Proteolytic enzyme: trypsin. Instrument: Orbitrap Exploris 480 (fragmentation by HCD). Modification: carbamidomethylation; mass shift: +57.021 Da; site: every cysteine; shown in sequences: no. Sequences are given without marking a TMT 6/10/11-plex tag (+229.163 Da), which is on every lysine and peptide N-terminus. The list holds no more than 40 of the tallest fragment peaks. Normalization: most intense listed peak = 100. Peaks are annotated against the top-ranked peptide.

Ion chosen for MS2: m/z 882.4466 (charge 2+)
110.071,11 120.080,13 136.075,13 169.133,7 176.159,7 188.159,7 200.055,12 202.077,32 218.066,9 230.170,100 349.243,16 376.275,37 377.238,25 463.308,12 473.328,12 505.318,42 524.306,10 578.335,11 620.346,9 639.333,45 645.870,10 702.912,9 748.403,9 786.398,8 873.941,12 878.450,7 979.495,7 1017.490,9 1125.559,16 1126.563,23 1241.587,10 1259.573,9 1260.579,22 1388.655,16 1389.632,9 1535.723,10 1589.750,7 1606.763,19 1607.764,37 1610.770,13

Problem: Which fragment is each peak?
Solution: {"imm F": 120.080, "intact tag": 230.170, "a1": 349.243, "y1": 376.275, "b1": 377.238, "y2": 505.318, "b2": 524.306, "y3": 620.346, "b3": 639.333, "y4": 748.403, "b4": 786.398, "parent-NH3 2+": 873.941, "y7": 1125.559, "b8": 1259.573}

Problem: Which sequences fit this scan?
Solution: FFDFTEQDEK (very strong, 99%)

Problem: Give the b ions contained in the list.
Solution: b1, b2, b3, b4 and b8.